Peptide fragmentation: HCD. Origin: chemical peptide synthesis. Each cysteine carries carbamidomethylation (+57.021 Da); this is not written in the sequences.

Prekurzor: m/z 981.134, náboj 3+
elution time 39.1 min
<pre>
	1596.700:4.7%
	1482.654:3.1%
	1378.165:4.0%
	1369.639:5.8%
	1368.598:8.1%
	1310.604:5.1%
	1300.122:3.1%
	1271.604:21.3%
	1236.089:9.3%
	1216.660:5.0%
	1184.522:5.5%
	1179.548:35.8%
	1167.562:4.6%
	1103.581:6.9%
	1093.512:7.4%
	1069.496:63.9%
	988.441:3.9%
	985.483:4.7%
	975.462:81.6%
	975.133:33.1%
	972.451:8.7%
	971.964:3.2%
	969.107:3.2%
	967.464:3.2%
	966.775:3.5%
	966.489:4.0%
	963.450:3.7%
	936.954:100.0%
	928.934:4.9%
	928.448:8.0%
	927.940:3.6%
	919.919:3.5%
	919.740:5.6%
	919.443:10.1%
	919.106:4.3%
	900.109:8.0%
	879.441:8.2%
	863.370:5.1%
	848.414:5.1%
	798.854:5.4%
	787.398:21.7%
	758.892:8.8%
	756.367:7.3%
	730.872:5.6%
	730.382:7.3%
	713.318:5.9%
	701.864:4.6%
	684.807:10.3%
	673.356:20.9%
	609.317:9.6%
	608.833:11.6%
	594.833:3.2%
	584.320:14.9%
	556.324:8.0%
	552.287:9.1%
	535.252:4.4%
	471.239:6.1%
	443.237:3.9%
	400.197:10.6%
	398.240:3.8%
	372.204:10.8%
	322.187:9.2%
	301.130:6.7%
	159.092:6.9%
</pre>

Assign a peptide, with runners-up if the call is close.
WGGVALPREHIEGGGGPSDPSEFGTEFR (prob. 99%)

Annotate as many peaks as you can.
mz,ion
322.187,y2
552.287,y4
756.367,y6
972.451,y8
1069.496,y9
535.252,y9^2
1184.522,y10
1368.598,y12
684.807,y12^2
713.318,y13^2
1482.654,y14
1596.700,y16
798.854,y16^2
863.370,y17^2
919.919,y18^2
988.441,y19^2
1179.548,y22^2
1236.089,y23^2
1271.604,y24^2
1378.165,y27^2
919.106,y27^3
301.130,b3
400.197,b4
471.239,b5
584.320,b6
1103.581,b10
1216.660,b11
608.833,b11^2
673.356,b12^2
701.864,b13^2
730.382,b14^2
758.892,b15^2
787.398,b16^2
879.441,b18^2
936.954,b19^2
985.483,b20^2
1093.512,b22^2
1310.604,b26^2
1369.639,y27-NH3^2
927.940,b19-H2O^2
928.448,b19-NH3^2
372.204,a4
556.324,a6
975.133,prec-H2O^3
975.462,prec-NH3^3
159.092,imm(W)
919.443,y27^3 M+1